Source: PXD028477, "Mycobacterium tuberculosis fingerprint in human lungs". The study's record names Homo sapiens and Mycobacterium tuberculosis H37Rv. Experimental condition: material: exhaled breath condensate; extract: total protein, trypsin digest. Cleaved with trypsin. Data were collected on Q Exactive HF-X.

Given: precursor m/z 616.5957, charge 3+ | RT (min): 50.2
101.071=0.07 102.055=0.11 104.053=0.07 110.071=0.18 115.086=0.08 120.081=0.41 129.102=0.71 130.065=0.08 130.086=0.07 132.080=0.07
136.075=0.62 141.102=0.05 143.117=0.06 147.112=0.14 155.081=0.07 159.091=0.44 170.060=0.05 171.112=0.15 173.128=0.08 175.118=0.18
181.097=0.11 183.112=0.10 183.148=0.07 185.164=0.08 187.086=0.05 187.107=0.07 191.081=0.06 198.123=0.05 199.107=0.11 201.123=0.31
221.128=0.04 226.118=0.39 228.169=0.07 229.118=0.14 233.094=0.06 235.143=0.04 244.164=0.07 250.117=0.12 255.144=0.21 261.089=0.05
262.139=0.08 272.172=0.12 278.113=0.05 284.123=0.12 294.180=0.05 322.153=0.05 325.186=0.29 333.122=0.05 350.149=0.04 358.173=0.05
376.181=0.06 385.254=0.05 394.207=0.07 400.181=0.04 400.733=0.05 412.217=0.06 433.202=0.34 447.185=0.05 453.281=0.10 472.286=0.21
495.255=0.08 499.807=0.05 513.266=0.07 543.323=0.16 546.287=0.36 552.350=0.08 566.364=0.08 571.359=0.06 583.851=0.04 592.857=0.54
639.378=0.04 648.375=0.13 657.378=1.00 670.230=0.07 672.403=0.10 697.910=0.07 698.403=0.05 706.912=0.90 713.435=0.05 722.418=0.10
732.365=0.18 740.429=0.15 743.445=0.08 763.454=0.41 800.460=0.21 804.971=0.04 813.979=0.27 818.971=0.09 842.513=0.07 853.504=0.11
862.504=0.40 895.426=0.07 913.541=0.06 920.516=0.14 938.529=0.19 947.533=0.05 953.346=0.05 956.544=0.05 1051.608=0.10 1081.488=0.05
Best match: NYC(+119.00)GLPGEYWLGNDK (more likely than not)
Assigned peaks: 102.06 imm. E, 129.10 y1-H2O, 130.09 y1-NH3, 136.08 imm. Y, 147.11 y1, 159.09 imm. W, 250.12 a2, 261.09 b2-NH3, 262.14 y2, 278.11 b2, 358.17 y3-H2O, 376.18 y3, 433.20 y4, 546.29 y5, 670.23 b5, 732.37 y6, 895.43 y7, 953.35 b8, 1081.49 y9